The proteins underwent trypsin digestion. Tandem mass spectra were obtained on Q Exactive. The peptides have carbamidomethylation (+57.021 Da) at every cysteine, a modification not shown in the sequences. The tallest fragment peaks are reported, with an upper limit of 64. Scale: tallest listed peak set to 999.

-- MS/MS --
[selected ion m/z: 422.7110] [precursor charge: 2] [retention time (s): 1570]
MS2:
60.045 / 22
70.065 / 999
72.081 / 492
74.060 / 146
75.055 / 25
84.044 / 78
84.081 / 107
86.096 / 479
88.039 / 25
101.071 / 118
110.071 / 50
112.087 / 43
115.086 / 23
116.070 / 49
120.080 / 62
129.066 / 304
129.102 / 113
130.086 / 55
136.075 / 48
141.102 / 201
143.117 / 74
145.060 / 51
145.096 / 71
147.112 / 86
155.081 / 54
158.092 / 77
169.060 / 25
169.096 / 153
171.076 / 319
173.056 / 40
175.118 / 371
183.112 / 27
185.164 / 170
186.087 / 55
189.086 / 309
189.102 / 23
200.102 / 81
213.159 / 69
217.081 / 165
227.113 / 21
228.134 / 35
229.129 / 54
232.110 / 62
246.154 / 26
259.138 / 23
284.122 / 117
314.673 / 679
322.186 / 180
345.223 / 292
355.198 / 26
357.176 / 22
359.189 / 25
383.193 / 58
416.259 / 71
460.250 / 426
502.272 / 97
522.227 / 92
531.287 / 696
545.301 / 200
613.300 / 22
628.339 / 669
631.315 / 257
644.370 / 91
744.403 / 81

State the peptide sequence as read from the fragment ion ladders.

Precursor at m/z 422.7110 and 2+, hence neutral mass 843.407 Da.

y ladder (C-terminus first), start = water + proton (19.018):
y1 175.118: +156.100 = R
y2 246.154: +71.036 = A
y3 345.223: +99.069 = V
y4 460.250: +115.027 = D
y5 531.287: +71.037 = A
y6 628.339: +97.052 = P
From the last y ion up to MH+: 216.08 = a gap that may be D + T, or E + S (this step gives no order)

These steps get as far as <216.08>PADVAR, leaving the gaps open.

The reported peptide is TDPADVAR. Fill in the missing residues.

Gap 216.08 -> TD (216.075)
Total: 843.409 Da calculated, 843.407 Da from the precursor.

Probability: 0.99
Identified fragments:
* 175.118 = y1
* 246.154 = y2
* 345.223 = y3
* 460.250 = y4
* 531.287 = y5
* 628.339 = y6
* 314.673 = y6^2
* 217.081 = b2
* 158.092 = y1-NH3
* 229.129 = y2-NH3
* 74.060 = a1
* 189.086 = a2
* 141.102 = PA-CO internal
* 169.096 = PA internal
* 284.122 = DPA internal
* 357.176 = ADVA internal
* 383.193 = PADV internal
* 70.065 = immonium P
* 72.081 = immonium V
* 88.039 = immonium D
* 112.087 = immonium R-NH3